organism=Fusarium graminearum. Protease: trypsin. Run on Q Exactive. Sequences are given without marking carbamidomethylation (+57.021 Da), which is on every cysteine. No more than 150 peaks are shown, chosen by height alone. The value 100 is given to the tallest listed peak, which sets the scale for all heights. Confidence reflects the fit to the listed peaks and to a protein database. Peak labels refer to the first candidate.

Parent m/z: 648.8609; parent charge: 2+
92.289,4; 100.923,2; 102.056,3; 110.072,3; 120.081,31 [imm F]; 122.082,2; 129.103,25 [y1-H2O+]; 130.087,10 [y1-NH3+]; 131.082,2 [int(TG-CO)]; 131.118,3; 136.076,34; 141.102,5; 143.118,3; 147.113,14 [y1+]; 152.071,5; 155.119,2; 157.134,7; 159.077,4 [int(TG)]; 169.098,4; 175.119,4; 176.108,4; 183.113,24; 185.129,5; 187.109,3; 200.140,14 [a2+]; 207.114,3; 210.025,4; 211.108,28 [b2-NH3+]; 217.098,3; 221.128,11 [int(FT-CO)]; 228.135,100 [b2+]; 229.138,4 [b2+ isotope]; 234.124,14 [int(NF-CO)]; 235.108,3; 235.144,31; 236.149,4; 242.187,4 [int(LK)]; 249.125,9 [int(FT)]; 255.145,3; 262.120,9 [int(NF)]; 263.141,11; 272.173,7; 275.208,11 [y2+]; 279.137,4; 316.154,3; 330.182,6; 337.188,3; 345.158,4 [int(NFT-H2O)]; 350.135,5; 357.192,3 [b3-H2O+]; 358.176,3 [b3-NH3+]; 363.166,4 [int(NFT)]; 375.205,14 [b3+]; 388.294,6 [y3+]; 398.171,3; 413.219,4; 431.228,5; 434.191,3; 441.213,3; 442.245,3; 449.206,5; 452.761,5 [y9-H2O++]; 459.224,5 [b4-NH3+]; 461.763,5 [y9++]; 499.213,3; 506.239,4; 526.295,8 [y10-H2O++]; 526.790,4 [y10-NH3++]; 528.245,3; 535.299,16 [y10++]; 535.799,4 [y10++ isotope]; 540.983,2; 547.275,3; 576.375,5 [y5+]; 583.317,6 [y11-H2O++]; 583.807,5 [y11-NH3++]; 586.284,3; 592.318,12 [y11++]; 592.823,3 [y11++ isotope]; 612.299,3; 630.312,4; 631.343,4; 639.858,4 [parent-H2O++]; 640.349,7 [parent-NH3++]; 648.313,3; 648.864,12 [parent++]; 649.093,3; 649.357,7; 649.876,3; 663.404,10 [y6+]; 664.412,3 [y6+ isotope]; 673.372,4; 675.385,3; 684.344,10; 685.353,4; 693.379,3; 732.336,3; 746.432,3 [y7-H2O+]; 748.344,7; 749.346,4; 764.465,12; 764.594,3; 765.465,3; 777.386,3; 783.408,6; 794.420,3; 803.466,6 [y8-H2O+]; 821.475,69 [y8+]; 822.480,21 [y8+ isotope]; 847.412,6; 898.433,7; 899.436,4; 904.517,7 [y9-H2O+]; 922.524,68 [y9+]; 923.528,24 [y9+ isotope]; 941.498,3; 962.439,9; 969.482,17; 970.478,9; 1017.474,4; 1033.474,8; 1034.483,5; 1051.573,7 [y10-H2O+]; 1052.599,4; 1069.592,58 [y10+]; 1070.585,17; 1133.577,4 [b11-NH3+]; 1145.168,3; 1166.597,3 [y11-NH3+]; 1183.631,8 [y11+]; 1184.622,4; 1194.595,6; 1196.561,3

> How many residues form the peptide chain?
12 residues.

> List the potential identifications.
{"LNFTGTSSTLKK": 0.99}

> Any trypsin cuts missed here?
The chain stayed uncut after K11, which makes 1.

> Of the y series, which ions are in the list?
y1, y2, y3, y5, y6, y8, y9, y10 and y11.

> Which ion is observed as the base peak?
That's b2+ at m/z 228.135, in other words the first 2 residues (LN), charge 1+.

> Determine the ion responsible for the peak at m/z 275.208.
For m/z 275.208, the assignment is y2+: the last 2 residues (KK), charge 1+.